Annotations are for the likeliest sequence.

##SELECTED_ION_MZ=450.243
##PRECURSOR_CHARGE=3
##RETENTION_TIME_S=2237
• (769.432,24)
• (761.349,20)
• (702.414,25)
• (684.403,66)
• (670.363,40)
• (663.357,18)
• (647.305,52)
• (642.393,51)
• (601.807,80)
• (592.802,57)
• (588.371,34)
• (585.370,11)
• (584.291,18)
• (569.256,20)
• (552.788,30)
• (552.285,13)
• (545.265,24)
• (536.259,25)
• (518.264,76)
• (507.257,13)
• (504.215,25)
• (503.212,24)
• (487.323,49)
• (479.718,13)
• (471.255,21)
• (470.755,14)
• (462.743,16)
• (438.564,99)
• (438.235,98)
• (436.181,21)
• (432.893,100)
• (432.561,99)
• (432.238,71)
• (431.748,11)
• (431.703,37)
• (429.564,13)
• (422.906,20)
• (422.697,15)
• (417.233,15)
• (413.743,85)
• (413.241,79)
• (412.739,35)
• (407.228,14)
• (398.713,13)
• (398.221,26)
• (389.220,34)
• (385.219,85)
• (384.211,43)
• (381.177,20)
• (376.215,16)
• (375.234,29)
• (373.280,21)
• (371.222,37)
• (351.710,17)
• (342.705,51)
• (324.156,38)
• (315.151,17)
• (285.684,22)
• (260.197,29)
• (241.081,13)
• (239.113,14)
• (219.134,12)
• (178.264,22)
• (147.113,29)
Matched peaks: y1 (147.113), y2 (260.197), y5-H2O++ (285.684), b5-H2O++ (315.151), b5++ (324.156), y6-H2O++ (342.705), y6++ (351.710), y3 (373.280), b6++ (381.177), b3 (389.220), y7-H2O++ (407.228), b7-H2O++ (422.697), b7++ (431.703), b8-H2O++ (479.718), y4 (487.323), b4 (518.264), b9-H2O++ (536.259), b9++ (545.265), y5 (588.371), b10-H2O++ (592.802), b10++ (601.807), b5 (647.305), y6-H2O (684.403), y6 (702.414), b6 (761.349)
Top candidate: KM(ox)LEENTNILK
Assignment confidence: 99%
Formula: C57H101N15O20S
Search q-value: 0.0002
Protein match: Tropomodulin-3 (TMOD3, Q9NYL9)
Protein's organism: Homo sapiens
Residues whose order the peaks leave open: K1-L3

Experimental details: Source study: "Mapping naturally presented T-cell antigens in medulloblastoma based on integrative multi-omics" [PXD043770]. Material from Homo sapiens was analysed. Sample details: material: brain tumor tissue; clinical group: medulloblastoma; extract: HLA class I immunoprecipitation (W6/32). No protease step here; the peptides were measured undigested. Data were collected with CID fragmentation on Orbitrap Fusion Lumos.